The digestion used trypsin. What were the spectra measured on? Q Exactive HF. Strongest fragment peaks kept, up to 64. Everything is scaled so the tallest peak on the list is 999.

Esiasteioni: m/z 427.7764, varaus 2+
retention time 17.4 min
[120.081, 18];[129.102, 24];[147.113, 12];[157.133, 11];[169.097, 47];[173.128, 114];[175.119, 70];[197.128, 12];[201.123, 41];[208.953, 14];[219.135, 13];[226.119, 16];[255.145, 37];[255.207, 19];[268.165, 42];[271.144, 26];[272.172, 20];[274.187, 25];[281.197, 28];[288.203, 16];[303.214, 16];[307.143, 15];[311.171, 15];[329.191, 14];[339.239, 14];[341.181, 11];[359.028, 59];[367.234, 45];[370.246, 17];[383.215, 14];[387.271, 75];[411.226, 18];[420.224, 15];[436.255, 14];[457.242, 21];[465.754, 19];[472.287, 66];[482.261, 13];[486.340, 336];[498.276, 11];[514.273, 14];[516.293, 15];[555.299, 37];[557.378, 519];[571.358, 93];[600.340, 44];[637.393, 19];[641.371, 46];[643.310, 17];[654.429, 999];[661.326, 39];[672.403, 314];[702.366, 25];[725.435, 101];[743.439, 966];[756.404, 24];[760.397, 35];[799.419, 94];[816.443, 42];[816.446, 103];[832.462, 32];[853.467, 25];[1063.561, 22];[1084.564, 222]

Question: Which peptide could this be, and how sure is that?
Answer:
1. VTPAVVIR (confidence 0.99)

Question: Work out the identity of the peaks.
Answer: 169.097: internal PA, 173.128: a2, 175.119: y1, 201.123: b2, 268.165: internal PAV, 288.203: y2, 367.234: internal PAVV, 370.246: y3-NH3, 387.271: y3, 486.340: y4, 557.378: y5, 654.429: y6

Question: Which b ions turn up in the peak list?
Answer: b2.

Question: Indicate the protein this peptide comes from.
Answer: Uncharacterized protein (CHLRE_04g211800v5, A8J9W0), residues 76 to 83.